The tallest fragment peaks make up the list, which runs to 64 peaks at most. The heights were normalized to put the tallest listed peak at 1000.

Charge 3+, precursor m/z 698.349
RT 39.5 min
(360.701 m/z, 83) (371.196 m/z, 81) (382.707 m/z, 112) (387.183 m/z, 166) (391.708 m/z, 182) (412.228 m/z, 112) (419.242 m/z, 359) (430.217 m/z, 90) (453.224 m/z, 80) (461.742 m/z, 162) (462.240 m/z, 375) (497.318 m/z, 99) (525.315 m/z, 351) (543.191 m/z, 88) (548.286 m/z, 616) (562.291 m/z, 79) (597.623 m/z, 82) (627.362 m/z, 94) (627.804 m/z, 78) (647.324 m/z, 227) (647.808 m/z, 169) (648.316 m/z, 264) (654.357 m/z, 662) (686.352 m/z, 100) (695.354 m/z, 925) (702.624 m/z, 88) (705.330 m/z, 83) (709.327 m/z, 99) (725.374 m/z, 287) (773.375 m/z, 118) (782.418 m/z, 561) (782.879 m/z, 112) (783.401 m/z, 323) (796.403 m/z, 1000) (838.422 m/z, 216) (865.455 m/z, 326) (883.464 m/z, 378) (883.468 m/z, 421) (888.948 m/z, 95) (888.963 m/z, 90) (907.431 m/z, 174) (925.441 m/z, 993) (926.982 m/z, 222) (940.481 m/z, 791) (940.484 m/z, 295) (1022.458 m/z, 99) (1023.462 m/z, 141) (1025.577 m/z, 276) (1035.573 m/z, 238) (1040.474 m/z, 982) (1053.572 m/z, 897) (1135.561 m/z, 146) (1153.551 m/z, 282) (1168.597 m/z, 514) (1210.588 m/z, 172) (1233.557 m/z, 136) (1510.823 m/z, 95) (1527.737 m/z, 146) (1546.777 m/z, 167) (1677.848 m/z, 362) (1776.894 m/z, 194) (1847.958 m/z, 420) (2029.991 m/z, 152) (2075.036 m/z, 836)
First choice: GRPTLEQTGLDETFEMIR
Reliability: confident, 99%
PTMs: none
Bonds covered: 12 of 17
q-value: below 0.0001
Protein's organism: Caulobacter vibrioides
Order not shown by the fragments: G1-T4, M16-R18
Annotated peaks:
ion	m/z
b7-H2O(2+)	382.707
b7(2+)	391.708
b4	412.228
y3	419.242
b9-H2O(2+)	461.742
b9-NH3(2+)	462.240
a5	497.318
b5	525.315
y4	548.286
y11-NH3(2+)	647.808
y11-NH3(2+)+i	648.316
b6	654.357
y5	695.354
b14(2+)	773.375
b7	782.418
y6	796.403
b8-H2O	865.455
b8	883.464
y7-H2O	907.431
y7	925.441
b9	940.484
y8-H2O	1022.458
a10	1025.577
b10-H2O	1035.573
y8	1040.474
b10	1053.572
y9-H2O	1135.561
y9	1153.551
b11	1168.597
y10	1210.588
b14-H2O	1527.737

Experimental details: Sample organism: Caulobacter vibrioides NA1000. The sample: strain: NA1000; material: whole cells. The digest was prepared with trypsin. Instrument = timsTOF Pro.